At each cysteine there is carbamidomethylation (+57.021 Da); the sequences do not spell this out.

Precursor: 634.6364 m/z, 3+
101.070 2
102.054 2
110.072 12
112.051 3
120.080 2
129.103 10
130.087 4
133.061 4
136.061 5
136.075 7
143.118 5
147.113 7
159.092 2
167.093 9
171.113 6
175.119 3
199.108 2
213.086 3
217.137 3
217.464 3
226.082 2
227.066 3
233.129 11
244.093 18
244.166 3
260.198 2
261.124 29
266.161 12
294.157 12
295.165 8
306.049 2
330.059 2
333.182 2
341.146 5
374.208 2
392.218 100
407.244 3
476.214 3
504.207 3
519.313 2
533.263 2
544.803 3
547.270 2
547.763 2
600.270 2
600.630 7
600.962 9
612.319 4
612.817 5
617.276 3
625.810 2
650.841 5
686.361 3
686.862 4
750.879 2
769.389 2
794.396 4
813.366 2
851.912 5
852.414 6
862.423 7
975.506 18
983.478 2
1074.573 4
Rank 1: TPDSEAPDVESREDLIK via the M+1 peak
Confidence in the match: 25%
Annotated peaks:
102.054  imm(E)
129.103  y1-H2O+
130.087  y1-NH3+
147.113  y1+
171.113  a2+
199.108  b2+
260.198  y2+
544.803  y9++
600.630  y16+++
600.962  y16+++ isotope
650.841  y11++
686.361  y12++
686.862  y12++ isotope
750.879  y13++
794.396  y14++
851.912  y15++
852.414  y15++ isotope

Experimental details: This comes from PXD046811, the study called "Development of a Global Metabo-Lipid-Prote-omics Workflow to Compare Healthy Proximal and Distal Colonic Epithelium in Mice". Organism(s): Mus musculus. Experimental condition: genotype: wild type; health: healthy. Digestion protease: trypsin. These are HCD spectra acquired on Q Exactive HF-X.